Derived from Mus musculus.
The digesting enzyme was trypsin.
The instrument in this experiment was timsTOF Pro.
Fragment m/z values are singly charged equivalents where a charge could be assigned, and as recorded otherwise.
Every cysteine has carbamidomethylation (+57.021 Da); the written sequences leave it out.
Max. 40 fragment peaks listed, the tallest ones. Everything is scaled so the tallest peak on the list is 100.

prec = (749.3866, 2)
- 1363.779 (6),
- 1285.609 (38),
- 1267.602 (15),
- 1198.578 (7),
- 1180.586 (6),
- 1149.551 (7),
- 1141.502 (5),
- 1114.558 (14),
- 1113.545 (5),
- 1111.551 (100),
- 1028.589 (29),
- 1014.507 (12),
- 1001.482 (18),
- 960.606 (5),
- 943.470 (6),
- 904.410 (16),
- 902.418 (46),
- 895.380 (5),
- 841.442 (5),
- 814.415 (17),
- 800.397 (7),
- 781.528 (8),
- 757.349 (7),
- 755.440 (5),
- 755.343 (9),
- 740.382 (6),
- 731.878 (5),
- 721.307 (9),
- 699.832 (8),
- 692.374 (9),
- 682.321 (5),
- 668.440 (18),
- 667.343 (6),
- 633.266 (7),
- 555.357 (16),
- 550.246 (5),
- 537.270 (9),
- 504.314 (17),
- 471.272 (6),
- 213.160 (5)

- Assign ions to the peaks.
  213.160 (b2), 537.270 (int(FFEL)), 667.343 (y5), 740.382 (prec-18(2+)), 814.415 (y6), 943.470 (y7), 1014.507 (y8), 1111.551 (y9), 1180.586 (y10-18), 1198.578 (y10), 1267.602 (y11-18), 1285.609 (y11)

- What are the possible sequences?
  VLSSPAEFFELMK [99%]

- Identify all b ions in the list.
  b2.

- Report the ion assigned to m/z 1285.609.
  m/z 1285.609 is identified as y11, representing the last 11 residues (SSPAEFFELMK), charge 1+.

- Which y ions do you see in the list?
  y5, y6, y7, y8, y9, y10 and y11.

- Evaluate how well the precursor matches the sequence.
  The computed m/z is 749.3865; the error is therefore +0.1 ppm.